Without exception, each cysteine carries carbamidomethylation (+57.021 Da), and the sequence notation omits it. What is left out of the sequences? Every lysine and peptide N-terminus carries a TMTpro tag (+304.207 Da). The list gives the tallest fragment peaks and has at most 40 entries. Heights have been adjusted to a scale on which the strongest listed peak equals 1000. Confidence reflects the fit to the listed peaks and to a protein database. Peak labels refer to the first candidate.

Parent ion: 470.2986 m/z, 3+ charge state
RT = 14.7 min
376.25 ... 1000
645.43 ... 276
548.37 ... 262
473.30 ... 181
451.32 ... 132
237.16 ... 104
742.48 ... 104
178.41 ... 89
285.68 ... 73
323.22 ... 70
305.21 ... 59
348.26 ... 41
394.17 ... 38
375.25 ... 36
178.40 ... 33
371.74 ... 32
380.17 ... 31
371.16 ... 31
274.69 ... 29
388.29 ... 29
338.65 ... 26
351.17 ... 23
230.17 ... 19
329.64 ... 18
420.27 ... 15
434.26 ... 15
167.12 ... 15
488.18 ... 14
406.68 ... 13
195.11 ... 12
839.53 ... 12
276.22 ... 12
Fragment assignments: {"y1 +K": 451.32, "y2 +P": 548.37, "y2²⁺": 274.69, "y3 +P": 645.43, "y3²⁺": 323.22, "y4 +P": 742.48, "y4²⁺": 371.74, "y5 +P": 839.53, "y5²⁺": 420.27, "b1 +A": 376.25, "b2 +P": 473.30, "a1": 348.26, "internal PP-CO": 167.12, "internal PP": 195.11, "whole tag": 305.21}
Candidates:
- APPPPPPK 0.99
PTMs: only the fixed ones
Molecular formula: C55[13C]14H111N11[15N]4O15
Monoisotopic mass: 1407.8735 Da
Precursor error: +0.3 ppm
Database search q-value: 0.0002
Protein's organism: Homo sapiens

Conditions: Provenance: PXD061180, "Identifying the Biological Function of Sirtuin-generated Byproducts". The sample was sourced from Homo sapiens. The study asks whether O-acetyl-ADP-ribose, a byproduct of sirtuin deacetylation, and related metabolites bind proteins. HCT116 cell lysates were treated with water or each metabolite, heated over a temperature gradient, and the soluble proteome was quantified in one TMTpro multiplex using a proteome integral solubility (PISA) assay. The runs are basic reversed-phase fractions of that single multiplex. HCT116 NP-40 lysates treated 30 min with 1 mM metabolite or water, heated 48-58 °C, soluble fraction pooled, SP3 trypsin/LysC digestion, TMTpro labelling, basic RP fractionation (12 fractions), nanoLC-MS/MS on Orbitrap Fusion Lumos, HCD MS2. Conditions of this sample: strain: HCT116; material: cell lysate; extract: soluble fraction after 48-58 °C heat gradient; multiplexed treatments: water control, O-acetyl-ADP-ribose, ADP-ribose, nicotinamide, NAD, AMP (1 mM each). The proteins underwent trypsin digestion. How were the spectra acquired? On Orbitrap Fusion Lumos, using HCD.